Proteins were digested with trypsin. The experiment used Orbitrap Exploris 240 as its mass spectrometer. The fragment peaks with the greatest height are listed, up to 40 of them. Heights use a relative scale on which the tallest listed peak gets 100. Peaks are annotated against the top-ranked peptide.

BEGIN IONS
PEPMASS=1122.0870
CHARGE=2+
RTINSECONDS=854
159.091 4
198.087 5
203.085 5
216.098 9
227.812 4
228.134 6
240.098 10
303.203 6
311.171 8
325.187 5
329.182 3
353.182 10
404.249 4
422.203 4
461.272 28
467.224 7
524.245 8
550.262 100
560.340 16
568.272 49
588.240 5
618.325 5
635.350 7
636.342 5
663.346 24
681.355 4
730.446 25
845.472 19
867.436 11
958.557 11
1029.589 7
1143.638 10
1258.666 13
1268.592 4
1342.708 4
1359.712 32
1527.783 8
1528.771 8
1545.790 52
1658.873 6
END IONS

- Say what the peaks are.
  159.091 imm W
198.087 internal-NT-18
216.098 internal-NT
228.134 internal-LN
240.098 b2-17
303.203 y3
311.171 internal-LNT-18
329.182 internal-LNT
353.182 b3-17
404.249 y4
461.272 y5
467.224 b4-17
560.340 y6
568.272 b5-17
681.355 b6-17
730.446 y8
845.472 y9
867.436 b7-17
958.557 y10
1029.589 y11
1143.638 y12
1258.666 y13
1268.592 b11-17
1359.712 y14
1527.783 y15-18
1528.771 y15-17
1545.790 y15
1658.873 y16

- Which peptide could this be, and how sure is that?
  QQLNTIWTDNAIDGLVGTGVK
P(correct): 99%